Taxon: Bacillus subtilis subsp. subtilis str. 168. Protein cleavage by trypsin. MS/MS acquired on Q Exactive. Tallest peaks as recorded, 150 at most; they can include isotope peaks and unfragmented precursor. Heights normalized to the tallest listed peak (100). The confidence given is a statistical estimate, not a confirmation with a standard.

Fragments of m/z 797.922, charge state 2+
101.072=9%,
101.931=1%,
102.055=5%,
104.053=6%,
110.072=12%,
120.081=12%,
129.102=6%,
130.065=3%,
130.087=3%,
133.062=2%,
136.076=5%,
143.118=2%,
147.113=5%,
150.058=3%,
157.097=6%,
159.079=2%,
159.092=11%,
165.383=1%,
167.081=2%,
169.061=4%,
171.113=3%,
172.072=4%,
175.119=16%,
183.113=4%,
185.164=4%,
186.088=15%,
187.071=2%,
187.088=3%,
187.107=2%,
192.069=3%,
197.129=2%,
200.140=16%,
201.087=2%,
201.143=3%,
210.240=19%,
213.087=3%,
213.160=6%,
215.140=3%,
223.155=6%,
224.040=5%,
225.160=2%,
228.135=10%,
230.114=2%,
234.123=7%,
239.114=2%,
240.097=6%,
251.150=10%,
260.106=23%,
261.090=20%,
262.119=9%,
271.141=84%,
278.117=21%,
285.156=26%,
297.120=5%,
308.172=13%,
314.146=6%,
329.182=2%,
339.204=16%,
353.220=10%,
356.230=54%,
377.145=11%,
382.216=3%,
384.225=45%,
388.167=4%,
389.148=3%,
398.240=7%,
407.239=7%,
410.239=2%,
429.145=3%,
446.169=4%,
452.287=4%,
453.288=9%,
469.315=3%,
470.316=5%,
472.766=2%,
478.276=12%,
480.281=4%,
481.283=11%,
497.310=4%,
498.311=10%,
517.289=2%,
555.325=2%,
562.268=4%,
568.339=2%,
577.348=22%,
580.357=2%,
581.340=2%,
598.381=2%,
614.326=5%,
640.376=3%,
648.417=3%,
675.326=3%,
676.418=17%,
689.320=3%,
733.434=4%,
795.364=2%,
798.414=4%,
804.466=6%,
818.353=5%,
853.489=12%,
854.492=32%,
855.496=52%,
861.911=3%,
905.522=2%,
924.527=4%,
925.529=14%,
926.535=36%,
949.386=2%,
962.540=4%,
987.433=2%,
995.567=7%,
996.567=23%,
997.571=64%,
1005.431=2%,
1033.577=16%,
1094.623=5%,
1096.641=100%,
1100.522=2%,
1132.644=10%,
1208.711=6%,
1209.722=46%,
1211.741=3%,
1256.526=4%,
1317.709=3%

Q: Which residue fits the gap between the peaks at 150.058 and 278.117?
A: That is a gap of 128.059, so it matches glutamine (Q) (residue mass 128.059).

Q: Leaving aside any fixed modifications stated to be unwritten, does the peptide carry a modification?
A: No, there is none to report.

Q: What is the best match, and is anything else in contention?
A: GLHVAVVGATGAVGQQM
Confidence in the match: 0.99

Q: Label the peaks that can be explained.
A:
immonium Q 101.072
immonium M 104.053
immonium H 110.072
a2 143.118
y1 150.058
b2 171.113
y2-H2O 260.106
y2-NH3 261.090
y2 278.117
b3 308.172
y3-H2O 388.167
y3-NH3 389.148
b4 407.239
y4-NH3 446.169
b11-H2O++ 472.766
b5 478.276
b12++ 517.289
y5 562.268
b6 577.348
a7 648.417
b7 676.418
b8 733.434
b9 804.466
b10 905.522
b11 962.540
b12 1033.577
b13 1132.644
b15 1317.709

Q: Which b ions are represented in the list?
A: b2, b3, b4, b5, b6, b7, b8, b9, b10, b11, b12, b13 and b15.